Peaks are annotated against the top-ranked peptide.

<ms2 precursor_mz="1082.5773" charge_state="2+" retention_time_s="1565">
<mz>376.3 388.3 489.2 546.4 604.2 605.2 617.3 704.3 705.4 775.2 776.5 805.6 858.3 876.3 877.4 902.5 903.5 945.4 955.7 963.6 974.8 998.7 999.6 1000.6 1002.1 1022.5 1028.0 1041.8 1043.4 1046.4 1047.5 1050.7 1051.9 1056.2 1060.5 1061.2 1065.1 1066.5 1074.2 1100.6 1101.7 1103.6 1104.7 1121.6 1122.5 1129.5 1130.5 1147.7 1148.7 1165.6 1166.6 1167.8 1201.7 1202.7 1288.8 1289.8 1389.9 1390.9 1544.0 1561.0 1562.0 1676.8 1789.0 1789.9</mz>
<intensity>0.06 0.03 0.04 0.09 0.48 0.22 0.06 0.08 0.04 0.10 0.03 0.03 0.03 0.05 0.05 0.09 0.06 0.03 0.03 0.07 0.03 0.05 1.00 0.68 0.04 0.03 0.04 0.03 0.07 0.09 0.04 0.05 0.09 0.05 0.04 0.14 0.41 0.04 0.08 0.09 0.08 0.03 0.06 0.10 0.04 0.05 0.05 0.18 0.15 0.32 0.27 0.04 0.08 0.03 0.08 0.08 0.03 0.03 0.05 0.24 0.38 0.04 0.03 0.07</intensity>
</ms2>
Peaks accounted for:
376.3  y1
388.3  b2
489.2  b3
546.4  y2
604.2  b4
605.2  b4 13C
617.3  y3
704.3  y4
705.4  y4 13C
775.2  b6
805.6  y5
858.3  b7-H2O
876.3  b7
902.5  y6
903.5  y6 13C
945.4  b8-H2O
963.6  b8
999.6  y7
1000.6  y7 13C
1046.4  b9-H2O
1100.6  y8
1147.7  b10-H2O
1148.7  b10-H2O 13C
1165.6  b10
1166.6  b10 13C
1201.7  y9
1202.7  y9 13C
1288.8  y10
1289.8  y10 13C
1389.9  y11
1544.0  y13-NH3
1561.0  y13
1789.0  b16
Possible sequences: {"[+229.1629]-SATDGNTSTTPPTSAK[+42.0106]K[+229.1629]": "99%"}
Molecular formula: C85[13C]8H156N22[15N]2O34 | Matched intensity: 68% | Neutral mass: 2163.140 Da | Residues whose order the peaks leave open: S1-A2, G5-N6

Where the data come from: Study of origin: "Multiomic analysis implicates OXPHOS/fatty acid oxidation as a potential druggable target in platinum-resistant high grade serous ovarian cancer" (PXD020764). Source organism: Homo sapiens. The sample: material: cells; health: high grade serous ovarian cancer; extract: acetyl-lysine peptide enrichment (acetylome); multiplexed conditions: cell line pairs (platinum-sensitive and resistant), carboplatin 8 h, 24 h or vehicle, plus bridge channel. enzyme=trypsin. Mass spectrometer Orbitrap Fusion, fragmentation CID. Fragment tolerance: 0.5 m/z.